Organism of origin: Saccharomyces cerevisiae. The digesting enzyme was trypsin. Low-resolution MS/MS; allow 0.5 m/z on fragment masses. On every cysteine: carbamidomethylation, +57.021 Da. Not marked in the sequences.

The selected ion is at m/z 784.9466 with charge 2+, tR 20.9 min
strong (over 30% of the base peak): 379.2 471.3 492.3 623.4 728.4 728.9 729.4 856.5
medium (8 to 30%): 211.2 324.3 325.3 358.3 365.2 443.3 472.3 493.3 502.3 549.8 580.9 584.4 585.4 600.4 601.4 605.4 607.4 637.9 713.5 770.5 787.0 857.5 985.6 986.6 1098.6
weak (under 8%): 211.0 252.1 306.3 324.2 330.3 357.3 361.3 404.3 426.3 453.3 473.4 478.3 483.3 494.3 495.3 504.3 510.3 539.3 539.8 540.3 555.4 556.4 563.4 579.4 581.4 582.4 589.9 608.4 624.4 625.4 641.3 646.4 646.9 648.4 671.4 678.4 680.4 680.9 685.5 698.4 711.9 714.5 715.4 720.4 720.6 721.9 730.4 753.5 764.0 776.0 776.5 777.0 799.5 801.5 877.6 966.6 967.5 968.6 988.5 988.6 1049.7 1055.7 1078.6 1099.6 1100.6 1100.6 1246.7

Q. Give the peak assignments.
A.
379.2	y(3) +TMK
492.3	y(4) +I
605.4	y(5) +I
856.5	y(8) +GGH
985.6	y(9) +E
1098.6	y(10) +I
549.8	y(10)²⁺
623.4	y(11)²⁺ +F
728.4	y(13)²⁺ +PL
211.2	b(2) +IP
324.3	b(3) +L
471.3	b(4) +F
584.4	b(5) +I
713.5	b(6) +E
770.5	b(7) +G
361.3	y(3)-H2O
967.5	y(9)-H2O
306.3	b(3)-H2O
453.3	b(4)-H2O
443.3	a(4)
685.5	a(6)
1049.7	a(10)
472.3	b(4) 13C
714.5	b(6) 13C
857.5	y(8) 13C
1099.6	y(10) 13C

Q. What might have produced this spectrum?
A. {"IPLFIEGGHIITMK": 0.99}

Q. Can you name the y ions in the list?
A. y3, y4, y5, y8, y9, y10, y11 and y13.